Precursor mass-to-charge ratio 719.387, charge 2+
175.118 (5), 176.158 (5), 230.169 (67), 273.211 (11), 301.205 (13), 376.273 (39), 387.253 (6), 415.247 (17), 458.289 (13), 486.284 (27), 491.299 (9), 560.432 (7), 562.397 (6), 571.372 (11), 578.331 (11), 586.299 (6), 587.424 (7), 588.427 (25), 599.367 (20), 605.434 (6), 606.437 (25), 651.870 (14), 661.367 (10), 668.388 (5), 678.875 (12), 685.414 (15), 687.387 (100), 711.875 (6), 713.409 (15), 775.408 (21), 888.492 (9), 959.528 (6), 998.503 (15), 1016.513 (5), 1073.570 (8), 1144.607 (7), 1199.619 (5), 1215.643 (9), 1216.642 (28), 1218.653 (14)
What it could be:
#1 [+229.1629]-ANAINM[+15.9949]SDK[+229.1629] [very high, 99%]
Modified residues: a TMT 6/10/11-plex tag on the N-terminus, oxidation on M6 and a TMT 6/10/11-plex tag on K9
Bond coverage: 8 of 8
Neutral mass: 1436.759 Da
Order not shown by the fragments: none
Peaks accounted for:
cleaved tag	230.169
a(1)	273.211
b(1)	301.205
y(1)	376.273
a(2)	387.253
b(2)	415.247
a(3)	458.289
b(3)	486.284
y(2)	491.299
a(4)	571.372
y(3)	578.331
b(4)	599.367
y(4)-CH4SO	661.367
a(5)	685.414
precursor-CH4SO++	687.387
b(5)	713.409
y(5)-CH4SO	775.408
y(6)-CH4SO	888.492
y(7)-CH4SO	959.528
b(8)-CH4SO	998.503
y(8)-CH4SO	1073.570

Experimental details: Protease used: trypsin. Fragmentation type: HCD.